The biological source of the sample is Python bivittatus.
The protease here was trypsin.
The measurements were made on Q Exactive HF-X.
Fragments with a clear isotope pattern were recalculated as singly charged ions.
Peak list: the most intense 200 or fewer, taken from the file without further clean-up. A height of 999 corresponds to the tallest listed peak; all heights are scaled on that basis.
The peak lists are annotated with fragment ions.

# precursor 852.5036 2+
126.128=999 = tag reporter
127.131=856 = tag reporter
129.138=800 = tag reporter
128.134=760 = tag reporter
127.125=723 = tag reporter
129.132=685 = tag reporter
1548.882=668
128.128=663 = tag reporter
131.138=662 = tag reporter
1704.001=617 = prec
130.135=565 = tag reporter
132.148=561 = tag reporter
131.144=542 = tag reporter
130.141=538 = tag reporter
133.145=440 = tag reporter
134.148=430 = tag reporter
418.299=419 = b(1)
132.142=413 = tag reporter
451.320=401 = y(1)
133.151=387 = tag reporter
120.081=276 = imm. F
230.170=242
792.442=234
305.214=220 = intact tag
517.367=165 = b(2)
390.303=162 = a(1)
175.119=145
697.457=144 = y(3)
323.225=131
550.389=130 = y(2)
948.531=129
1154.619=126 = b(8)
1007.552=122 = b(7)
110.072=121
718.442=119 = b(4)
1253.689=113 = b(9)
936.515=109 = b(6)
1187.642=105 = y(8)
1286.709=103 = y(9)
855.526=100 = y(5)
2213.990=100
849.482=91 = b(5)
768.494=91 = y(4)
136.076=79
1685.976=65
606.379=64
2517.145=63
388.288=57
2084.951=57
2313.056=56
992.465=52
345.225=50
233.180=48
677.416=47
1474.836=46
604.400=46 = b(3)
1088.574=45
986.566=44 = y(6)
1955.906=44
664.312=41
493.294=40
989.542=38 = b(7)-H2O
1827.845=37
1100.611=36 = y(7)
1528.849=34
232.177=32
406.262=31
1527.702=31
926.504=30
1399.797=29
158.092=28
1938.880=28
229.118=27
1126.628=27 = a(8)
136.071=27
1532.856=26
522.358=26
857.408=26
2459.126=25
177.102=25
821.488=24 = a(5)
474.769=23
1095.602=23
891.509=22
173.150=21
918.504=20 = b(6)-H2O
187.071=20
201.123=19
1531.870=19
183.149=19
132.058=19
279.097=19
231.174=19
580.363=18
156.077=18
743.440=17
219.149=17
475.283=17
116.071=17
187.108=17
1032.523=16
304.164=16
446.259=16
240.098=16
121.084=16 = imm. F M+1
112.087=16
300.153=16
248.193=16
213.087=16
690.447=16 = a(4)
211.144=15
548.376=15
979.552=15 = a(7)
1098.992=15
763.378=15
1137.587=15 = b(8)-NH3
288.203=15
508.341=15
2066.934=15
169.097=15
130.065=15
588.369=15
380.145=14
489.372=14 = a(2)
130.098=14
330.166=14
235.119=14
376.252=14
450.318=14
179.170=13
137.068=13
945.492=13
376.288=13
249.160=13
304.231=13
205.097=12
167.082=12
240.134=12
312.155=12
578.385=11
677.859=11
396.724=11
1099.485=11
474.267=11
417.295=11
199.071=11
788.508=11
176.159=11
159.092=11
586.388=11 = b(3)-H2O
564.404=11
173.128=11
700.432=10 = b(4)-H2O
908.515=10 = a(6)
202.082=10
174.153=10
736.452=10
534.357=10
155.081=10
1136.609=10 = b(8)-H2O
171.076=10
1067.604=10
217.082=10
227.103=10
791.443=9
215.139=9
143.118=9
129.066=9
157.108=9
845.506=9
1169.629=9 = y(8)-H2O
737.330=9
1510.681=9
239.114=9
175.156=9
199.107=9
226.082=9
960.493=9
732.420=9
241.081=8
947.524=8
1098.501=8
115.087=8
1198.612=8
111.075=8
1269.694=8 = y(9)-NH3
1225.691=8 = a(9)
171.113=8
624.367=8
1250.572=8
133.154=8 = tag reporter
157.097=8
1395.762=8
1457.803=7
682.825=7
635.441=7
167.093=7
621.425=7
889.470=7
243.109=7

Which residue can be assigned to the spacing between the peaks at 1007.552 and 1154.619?
The residue mass of phenylalanine (F) is 147.068, which matches the gap of 147.067.

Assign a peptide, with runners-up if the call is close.
[TMTpro]-IVSNMSAFVK[TMTpro]
Confidence: 0.99

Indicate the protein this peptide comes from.
Long-chain-fatty-acid--CoA ligase (ACSL1, A0A9F2QTX3), residues 293 to 302.

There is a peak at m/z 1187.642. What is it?
At m/z 1187.642 the ion is y(8), which denotes the last 8 residues (SNMSAFVK), charge 1+.

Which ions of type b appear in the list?
b1, b2, b3, b4, b5, b6, b7, b8 and b9.